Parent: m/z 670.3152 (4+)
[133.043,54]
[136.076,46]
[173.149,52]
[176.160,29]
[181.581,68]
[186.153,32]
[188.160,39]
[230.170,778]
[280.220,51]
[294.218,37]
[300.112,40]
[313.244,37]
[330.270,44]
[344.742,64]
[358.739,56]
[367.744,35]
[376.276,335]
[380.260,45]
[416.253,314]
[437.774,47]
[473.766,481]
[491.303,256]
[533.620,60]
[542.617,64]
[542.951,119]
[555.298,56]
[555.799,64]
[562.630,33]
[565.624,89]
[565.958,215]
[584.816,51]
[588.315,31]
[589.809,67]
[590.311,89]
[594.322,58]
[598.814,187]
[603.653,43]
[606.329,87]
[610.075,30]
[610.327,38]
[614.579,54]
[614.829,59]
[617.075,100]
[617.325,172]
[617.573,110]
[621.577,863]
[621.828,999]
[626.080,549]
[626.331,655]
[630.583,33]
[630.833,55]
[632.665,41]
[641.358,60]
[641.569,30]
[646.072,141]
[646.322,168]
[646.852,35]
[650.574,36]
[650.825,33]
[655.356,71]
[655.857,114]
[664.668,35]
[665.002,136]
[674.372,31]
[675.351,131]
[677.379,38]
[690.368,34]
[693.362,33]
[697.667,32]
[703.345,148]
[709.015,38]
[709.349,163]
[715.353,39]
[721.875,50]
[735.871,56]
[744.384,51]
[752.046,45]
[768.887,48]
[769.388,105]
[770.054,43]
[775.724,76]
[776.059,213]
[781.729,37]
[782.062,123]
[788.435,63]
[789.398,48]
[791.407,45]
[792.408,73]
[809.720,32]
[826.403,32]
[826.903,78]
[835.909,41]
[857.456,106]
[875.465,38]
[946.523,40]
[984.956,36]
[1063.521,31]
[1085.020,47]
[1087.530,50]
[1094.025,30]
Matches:
* [+229.1629]-K[+229.1629]EDDYSLC[+57.0215]RS[+79.9663]IS[+79.9663]DDK[+229.1629]: 70%
* [+229.1629]-K[+229.1629]EDDYS[+79.9663]LC[+57.0215]RSIS[+79.9663]DDK[+229.1629]: 20%
* [+229.1629]-K[+229.1629]EDDYS[+79.9663]LC[+57.0215]RS[+79.9663]ISDDK[+229.1629]: 5%
Too few site-determining ions to place the modification firmly.
Taxon: Plasmodium falciparum
Observed mass: 2677.232 Da
Annotation for the first candidate: 230.170 = whole tag, 473.766 = b4++, 376.276 = y1, 416.253 = b3++, 491.303 = y2, 598.814 = b6++, 675.351 = y4-H3PO4, 542.951 = b9+++ 13C, 590.311 = b6-H2O++ 13C, 606.329 = y3, 655.356 = b7++, 589.809 = b6-H2O++, 555.799 = b5++ 13C, 542.617 = b9+++, 788.435 = y5-H3PO4, 358.739 = b2++, 555.298 = b5++, 133.043 = imm C(cam), 136.076 = imm Y, 946.523 = b4, 294.218 = b1++, 588.315 = y3-H2O

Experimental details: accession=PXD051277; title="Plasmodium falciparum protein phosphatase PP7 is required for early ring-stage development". The sample was taken from Plasmodium falciparum 3D7. Saponin-lysed schizont pellets, urea lysis, LysC/trypsin digestion, TMT10plex labelling and pooling, SMOAC (TiO2 then Fe-NTA) phosphopeptide enrichment, basic reversed-phase fractionation; Orbitrap Eclipse with HCD MS2 or SPS-MS3 acquisition. Conditions of this sample: strain: 3D7 DiCre PP7-HA:loxP; material: schizonts (saponin-lysed parasite pellet); medium: RPMI 1640 with Albumax II in human erythrocytes; extract: SMOAC phosphopeptide enrichment, basic reversed-phase fractionation; tmt channels: vehicle (DMSO) vs rapamycin-induced PP7 disruption, 5 each; fraction: fraction 4. Proteolytic enzyme: trypsin. MS/MS on Orbitrap Eclipse, fragmentation by HCD.